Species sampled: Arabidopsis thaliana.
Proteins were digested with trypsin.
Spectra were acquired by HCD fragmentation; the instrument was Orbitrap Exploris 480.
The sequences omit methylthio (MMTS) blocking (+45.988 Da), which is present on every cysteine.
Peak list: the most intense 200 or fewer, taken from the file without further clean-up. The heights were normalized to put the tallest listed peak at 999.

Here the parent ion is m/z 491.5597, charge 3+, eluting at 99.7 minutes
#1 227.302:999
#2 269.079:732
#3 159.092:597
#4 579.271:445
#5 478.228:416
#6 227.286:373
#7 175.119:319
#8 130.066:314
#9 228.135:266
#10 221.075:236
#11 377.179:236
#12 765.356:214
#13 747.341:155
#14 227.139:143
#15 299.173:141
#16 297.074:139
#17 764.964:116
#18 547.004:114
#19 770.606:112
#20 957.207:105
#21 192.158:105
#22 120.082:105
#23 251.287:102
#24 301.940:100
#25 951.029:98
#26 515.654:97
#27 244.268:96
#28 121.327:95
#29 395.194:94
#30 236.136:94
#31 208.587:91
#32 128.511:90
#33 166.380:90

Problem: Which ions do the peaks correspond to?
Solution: imm F (120.082); imm W (159.092); y1 (175.119); internal-IGG (228.135); a2 (269.079); b2 (297.074); internal-GGLA (299.173); y3 (377.179); y4 (478.228); y5 (579.271); y6-H2O (747.341); y6 (765.356)

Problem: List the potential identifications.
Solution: CFIGGLAWTTSDR (confidence 0.99)

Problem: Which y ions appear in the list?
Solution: y1, y3, y4, y5 and y6.

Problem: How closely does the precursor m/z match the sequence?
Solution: A theoretical m/z of 491.5602 puts the error at -1.0 ppm.

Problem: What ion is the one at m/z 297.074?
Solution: The ion observed at m/z 297.074 is b2. It represents the first 2 residues (CF), charge 1+.

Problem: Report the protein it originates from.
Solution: Glycine-rich RNA-binding protein RZ1A (RZ1A, Q9LIN3), residues 9 to 21 (other genes whose proteins hold it: 2).